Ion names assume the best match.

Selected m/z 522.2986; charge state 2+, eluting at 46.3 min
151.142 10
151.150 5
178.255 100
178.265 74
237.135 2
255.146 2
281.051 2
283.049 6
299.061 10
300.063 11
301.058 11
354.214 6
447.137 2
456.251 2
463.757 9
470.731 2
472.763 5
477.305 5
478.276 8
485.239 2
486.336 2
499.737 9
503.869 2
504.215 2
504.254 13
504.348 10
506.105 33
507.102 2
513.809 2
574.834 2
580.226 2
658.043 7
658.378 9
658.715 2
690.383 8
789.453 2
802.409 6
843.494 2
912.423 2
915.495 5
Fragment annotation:
y2: 255.146
y3: 354.214
y7: 802.409
y8: 915.495
b6: 690.383
b7: 789.453
b8++: 463.757
y2-H2O: 237.135
Plausible peptides: {"KLLGYDVHV": "90%"}
Modifications: none
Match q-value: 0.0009
Species: Homo sapiens
Observed mass: 1042.583 Da
Residues whose order the peaks leave open: L3-D6

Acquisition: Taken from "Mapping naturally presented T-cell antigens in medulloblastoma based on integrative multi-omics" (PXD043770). Taxon: Homo sapiens. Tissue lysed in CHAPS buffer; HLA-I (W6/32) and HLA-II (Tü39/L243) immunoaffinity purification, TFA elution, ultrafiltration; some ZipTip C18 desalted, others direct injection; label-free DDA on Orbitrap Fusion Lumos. Sample conditions: material: brain tumor tissue; clinical group: medulloblastoma; extract: HLA class I immunoprecipitation (W6/32). A protease was not used on the sample before the peptides were measured. Fragmentation by CID; spectra measured on Orbitrap Fusion Lumos.